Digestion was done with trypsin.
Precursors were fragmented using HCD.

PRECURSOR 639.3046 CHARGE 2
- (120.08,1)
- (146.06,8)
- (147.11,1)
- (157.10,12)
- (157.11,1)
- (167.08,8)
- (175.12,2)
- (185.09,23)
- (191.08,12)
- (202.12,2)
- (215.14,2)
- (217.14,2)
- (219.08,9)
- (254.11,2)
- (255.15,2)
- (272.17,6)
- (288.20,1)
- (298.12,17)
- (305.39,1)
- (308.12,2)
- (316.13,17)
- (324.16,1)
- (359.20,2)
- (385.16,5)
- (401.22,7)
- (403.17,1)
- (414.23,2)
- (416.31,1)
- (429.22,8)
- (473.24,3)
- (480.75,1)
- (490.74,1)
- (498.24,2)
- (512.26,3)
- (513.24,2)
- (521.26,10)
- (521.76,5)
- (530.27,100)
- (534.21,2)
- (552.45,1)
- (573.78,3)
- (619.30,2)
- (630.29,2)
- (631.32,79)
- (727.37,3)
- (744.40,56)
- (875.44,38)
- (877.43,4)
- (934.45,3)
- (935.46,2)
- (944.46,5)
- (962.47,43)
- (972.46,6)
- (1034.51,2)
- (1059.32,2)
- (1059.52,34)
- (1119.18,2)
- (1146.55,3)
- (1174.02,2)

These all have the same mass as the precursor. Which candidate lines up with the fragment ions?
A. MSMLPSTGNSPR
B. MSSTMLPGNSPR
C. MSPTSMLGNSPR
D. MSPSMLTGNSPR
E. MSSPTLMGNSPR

Chosen: D (MSPSMLTGNSPR). The b and y ion matches total 10 for A, 9 for B, 11 for C, 16 for D and 11 for E.

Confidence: 99%
Labelled peaks:
  175.12 y1
  272.17 y2
  359.20 y3
  473.24 y4
  530.27 y5
  631.32 y6
  744.40 y7
  875.44 y8
  962.47 y9
  1059.52 y10
  1146.55 y11
  573.78 y11^2
  219.08 b2
  316.13 b3
  403.17 b4
  534.21 b5
  157.11 y1-18
  255.15 y2-17
  512.26 y5-18
  513.24 y5-17
  727.37 y7-17
  429.22 y8-18^2
  944.46 y9-18
  521.26 y10-18^2
  521.76 y10-17^2
  298.12 b3-18
  385.16 b4-18
  191.08 a2
  630.29 parent-18^2
  157.10 internal SP-28
  167.08 internal SP-18
  185.09 internal SP
  215.14 internal LT